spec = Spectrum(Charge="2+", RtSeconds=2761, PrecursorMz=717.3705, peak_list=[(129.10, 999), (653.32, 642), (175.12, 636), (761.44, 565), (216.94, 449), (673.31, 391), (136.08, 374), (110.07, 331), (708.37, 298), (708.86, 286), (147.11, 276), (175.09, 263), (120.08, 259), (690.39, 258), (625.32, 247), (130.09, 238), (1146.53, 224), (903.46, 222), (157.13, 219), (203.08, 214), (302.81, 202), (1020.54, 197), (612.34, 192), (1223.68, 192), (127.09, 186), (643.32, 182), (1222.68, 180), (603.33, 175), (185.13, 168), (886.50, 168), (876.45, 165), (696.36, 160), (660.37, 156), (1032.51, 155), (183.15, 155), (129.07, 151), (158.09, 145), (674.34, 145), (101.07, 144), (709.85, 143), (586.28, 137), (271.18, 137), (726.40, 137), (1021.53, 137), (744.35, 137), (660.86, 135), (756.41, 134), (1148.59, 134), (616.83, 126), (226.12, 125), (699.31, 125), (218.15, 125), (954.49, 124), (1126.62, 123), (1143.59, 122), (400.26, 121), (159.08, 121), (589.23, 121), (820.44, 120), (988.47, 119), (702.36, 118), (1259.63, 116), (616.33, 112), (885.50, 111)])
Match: AMAGARDAPFSALR 99%
Modified residues: none
Formula: C61H100N20O18S
Bond coverage: 7 of 13
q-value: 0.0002
Observed mass: 1432.726 Da
Peak annotations: [(120.08, "immonium F"), (158.09, "y1-17"), (175.09, "a2"), (175.12, "y1"), (203.08, "b2"), (271.18, "y2-17"), (616.33, "y12^2"), (616.83, "y12^2 M+1"), (673.31, "b7"), (690.39, "y6"), (708.37, "precursor-18^2"), (708.86, "precursor-17^2"), (744.35, "b8"), (761.44, "y7"), (876.45, "y8"), (988.47, "b10"), (1143.59, "y11-17"), (1146.53, "b12"), (1259.63, "b13")]

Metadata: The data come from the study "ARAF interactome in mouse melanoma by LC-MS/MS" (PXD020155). The sample material stems from Mus musculus. Proteins were subjected to digestion with trypsin. Spectra from Q Exactive HF-X, fragmentation method HCD.